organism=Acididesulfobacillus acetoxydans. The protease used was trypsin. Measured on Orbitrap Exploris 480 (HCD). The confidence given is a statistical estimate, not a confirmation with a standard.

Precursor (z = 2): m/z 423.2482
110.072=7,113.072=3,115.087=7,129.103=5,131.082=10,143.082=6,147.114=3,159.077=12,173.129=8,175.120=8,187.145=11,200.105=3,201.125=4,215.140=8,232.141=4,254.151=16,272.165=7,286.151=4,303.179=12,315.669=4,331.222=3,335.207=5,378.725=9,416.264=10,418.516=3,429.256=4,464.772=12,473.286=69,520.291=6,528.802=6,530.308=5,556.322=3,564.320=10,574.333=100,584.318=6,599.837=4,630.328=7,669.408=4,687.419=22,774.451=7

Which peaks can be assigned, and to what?
y1 +R at 175.120, y2 +G at 232.141, y3 +A at 303.179, y4 +L at 416.264, y5 +G at 473.286, y6 +T at 574.333, y7 +L at 687.419, y8 +S at 774.451, b2 +AS at 159.077, b3 +L at 272.165, y3-NH3 at 286.151, y6-H2O at 556.322, y7-H2O at 669.408, y7-H2O 2+ at 335.207, y8-H2O 2+ at 378.725, b3-H2O at 254.151, a2 at 131.082, internal SL-CO at 173.129, internal LT-CO at 187.145, internal SL at 201.125, internal LT at 215.140

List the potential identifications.
* ASLTGLAGR - high, 99%

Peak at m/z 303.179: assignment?
m/z 303.179 represents y3, namely the last 3 residues (AGR), charge 1+.